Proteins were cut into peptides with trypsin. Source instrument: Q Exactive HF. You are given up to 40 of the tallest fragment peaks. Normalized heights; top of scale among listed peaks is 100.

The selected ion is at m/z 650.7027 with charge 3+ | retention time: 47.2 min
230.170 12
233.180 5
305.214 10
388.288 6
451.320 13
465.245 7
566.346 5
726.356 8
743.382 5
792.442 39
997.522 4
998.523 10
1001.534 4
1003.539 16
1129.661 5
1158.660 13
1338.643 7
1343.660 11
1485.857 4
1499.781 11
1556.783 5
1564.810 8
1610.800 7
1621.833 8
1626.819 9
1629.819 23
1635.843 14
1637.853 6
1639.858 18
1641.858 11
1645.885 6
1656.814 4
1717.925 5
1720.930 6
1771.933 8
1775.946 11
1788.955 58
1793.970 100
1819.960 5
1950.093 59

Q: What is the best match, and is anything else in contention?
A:
  [+304.2071]-C[+57.0215]FNK[+304.2071]PEDK[+304.2071], 99%

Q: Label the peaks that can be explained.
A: 451.320 y1, 566.346 y2, 792.442 y4, 1485.857 y7, 465.245 b1, 726.356 b3, 1158.660 b4, 1499.781 b7, 1950.093 precursor, 305.214 tag ion